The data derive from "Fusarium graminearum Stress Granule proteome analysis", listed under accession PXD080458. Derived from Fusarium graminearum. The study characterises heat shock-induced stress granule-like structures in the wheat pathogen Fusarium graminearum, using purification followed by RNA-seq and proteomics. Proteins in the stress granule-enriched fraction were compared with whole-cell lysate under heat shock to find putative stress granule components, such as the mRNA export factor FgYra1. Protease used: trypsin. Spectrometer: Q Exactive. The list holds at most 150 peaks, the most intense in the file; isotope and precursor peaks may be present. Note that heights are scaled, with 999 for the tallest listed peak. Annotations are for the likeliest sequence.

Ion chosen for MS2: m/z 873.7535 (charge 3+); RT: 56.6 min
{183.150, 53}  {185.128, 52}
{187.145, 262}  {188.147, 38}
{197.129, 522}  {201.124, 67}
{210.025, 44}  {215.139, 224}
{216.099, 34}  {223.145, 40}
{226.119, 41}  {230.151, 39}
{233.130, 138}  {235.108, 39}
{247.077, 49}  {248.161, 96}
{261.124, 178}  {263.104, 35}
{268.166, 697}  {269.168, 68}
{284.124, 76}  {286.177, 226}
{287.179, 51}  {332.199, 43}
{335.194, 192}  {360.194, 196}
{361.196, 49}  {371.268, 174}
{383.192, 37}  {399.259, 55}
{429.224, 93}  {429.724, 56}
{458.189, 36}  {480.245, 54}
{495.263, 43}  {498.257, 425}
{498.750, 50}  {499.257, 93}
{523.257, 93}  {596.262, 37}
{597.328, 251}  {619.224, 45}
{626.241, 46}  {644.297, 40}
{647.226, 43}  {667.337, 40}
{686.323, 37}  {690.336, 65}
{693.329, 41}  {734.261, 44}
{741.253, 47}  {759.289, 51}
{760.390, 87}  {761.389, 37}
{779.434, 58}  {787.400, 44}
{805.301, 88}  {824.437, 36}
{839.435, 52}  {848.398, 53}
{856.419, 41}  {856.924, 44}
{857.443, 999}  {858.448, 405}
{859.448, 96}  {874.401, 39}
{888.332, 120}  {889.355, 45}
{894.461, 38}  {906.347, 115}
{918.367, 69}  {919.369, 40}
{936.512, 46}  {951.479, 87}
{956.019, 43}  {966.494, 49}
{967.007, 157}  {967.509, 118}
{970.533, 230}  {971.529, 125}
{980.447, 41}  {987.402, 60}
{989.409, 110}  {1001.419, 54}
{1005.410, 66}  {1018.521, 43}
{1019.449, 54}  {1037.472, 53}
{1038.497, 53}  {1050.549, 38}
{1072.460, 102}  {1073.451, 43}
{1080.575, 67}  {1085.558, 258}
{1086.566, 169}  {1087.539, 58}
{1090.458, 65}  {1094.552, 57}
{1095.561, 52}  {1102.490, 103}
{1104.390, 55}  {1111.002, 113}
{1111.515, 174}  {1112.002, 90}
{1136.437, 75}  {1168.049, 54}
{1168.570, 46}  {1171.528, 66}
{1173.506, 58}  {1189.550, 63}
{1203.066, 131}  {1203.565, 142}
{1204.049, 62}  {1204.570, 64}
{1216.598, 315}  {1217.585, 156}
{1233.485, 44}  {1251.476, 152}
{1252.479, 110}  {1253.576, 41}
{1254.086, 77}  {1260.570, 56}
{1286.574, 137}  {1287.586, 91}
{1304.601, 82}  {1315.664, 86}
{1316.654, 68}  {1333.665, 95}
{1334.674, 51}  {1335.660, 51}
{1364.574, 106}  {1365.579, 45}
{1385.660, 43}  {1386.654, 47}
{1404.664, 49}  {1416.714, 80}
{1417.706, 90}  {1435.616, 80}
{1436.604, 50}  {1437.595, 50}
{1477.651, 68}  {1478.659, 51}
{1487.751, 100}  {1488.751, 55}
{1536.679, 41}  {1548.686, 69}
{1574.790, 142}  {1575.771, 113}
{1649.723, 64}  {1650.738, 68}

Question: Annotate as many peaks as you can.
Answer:
ion	m/z
y2	248.161
y3	335.194
y4	498.257
y5	597.328
y6	760.390
y7	857.443
y7^2	429.224
y8	970.533
y9	1085.558
y10	1216.598
y11	1315.664
y12	1416.714
y13	1487.751
y14	1574.790
y15^2	856.419
y18^2	1037.472
y19^2	1111.002
y21^2	1203.066
b2	215.139
b3	286.177
b4	399.259
b12	1304.601
b15	1649.723
y2-H2O	230.151
y4-H2O	480.245
y7-H2O	839.435
y19-NH3^2	1102.490
b2-H2O	197.129
b3-H2O	268.166
b13-H2O	1385.660
b13-H2O^2	693.329
a2	187.145
a4	371.268
int AI	185.128
int TV	201.124
int PY-CO	233.130
int FD-CO	235.108
int MD	247.077
int PY	261.124
int FD	263.104
int AIF	332.199
int PYV	360.194
int PYVY	523.257
a2 isotope	188.147
b3-H2O isotope	269.168
b3 isotope	287.179
int PYV isotope	361.196
y7^2 isotope	429.724
y4 isotope	499.257
y6 isotope	761.389
y15^2 isotope	856.924
y7 isotope	858.448
y7 2nd isotope	859.448
y8 isotope	971.529
y9 isotope	1086.566
y21^2 isotope	1203.565
b13-H2O isotope	1386.654
y12 isotope	1417.706
y13 isotope	1488.751
b15 isotope	1650.738

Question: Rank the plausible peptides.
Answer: LTAIFDSC(+57.02)HSATVMDLPYVYSTK (very strong)

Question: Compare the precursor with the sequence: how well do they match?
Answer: Calculated m/z: 873.7538; error: -0.4 ppm.

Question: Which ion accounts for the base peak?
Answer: m/z 857.443 is assigned as y7, that is, the last 7 residues (PYVYSTK), charge 1+.

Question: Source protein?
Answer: Peptidase C14 caspase domain-containing protein (FUG_LOCUS306210, A0A2H3H471, Gibberella zeae), residues 241 to 263.

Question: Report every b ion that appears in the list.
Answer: b2, b3, b4, b12 and b15.